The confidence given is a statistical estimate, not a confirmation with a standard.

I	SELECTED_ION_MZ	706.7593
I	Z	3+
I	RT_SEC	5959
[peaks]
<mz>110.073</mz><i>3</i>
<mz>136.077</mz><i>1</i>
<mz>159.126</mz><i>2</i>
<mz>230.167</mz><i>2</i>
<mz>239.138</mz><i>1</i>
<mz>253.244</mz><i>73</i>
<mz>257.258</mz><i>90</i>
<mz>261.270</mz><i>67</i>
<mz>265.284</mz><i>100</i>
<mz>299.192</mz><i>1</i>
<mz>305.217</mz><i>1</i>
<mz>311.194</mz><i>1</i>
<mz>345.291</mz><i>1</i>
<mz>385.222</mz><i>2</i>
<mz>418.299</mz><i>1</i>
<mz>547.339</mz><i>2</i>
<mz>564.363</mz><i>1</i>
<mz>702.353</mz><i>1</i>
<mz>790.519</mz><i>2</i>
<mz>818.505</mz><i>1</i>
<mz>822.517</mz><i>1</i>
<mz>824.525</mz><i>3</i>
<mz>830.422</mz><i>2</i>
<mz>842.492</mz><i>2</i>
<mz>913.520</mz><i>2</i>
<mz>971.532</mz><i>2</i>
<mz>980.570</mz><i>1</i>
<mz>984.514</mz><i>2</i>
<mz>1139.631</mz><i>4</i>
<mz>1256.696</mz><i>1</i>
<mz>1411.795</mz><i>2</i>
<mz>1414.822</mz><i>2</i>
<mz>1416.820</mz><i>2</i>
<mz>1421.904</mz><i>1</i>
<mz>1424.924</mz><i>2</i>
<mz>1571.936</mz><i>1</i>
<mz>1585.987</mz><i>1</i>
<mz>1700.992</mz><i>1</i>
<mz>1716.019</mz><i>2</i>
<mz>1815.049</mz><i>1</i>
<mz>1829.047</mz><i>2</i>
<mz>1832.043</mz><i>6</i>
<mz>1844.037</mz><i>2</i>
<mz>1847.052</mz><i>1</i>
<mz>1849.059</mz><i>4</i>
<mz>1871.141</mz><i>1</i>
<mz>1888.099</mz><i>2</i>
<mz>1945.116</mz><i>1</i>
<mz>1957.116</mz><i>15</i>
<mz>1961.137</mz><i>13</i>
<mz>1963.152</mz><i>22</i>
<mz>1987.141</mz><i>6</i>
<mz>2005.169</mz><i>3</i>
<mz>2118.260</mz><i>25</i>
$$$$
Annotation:
136.077: immonium Y
305.217: tag ion
418.299: b1
547.339: b2
790.519: b6²⁺
842.492: y9-NH3²⁺
971.532: y5
1139.631: y7
1571.936: y8
1700.992: y9
1987.141: b9
2118.260: precursor
Possible sequences: {"(tmtpro)-LEK(tmtpro)PAK(tmtpro)YEDI": "very likely, 85%"}
Mods: a TMTpro tag on the N-terminus, a TMTpro tag on K3 and a TMTpro tag on K6
Error: +0.3 ppm
Bonds covered: 6 of 9

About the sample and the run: This sample is of Cricetulus griseus origin. The sample: run type: fraction series; strain: CHO-K1 GS; material: cells; extract: tryptic peptides, high pH reversed-phase fraction; fraction: fraction 3. Proteolysis was carried out with trypsin. MS instrument: timsTOF Pro.